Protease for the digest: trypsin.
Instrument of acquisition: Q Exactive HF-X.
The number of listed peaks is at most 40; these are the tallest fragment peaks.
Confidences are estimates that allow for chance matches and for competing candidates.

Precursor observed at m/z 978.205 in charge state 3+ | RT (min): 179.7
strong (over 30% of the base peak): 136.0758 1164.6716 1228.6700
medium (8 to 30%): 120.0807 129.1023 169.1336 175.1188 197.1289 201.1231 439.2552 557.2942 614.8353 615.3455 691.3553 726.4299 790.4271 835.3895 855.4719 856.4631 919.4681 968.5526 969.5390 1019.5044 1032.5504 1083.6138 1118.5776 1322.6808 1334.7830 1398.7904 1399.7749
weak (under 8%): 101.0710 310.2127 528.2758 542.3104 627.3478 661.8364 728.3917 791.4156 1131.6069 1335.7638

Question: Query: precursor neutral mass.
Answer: 2931.593 Da; that is (m/z − 1.00728) times 3.

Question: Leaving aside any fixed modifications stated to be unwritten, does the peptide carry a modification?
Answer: Yes. Present: oxidation on M23.

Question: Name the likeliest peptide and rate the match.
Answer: SLKDQGVQYVFGIVGIPVIEVAM[+15.9949]AVQR (very high)

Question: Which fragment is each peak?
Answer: 101.0710 [imm(Q)], 120.0807 [imm(F)], 136.0758 [imm(Y)], 169.1336 [int. PV-CO], 175.1188 [y1+], 197.1289 [int. PV], 201.1231 [b2+], 310.2127 [int. IPV], 439.2552 [int. PVIE], 614.8353 [y11++], 661.8364 [b12++], 691.3553 [y6+], 726.4299 [y7-CH4SO+], 728.3917 [b7+], 790.4271 [y7+], 855.4719 [y8-CH4SO+], 856.4631 [b8+], 919.4681 [y8+], 968.5526 [y9-CH4SO+], 1019.5044 [b9+], 1032.5504 [y9+], 1118.5776 [b10+], 1131.6069 [y10+], 1164.6716 [y11-CH4SO+], 1228.6700 [y11+], 1322.6808 [b12+], 1334.7830 [y13-CH4SO+], 1398.7904 [y13+]

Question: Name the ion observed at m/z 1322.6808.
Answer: Peak m/z 1322.6808 -> b12+: the first 12 residues (SLKDQGVQYVFG), charge 1+.

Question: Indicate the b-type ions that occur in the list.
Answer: b2, b7, b8, b9, b10 and b12.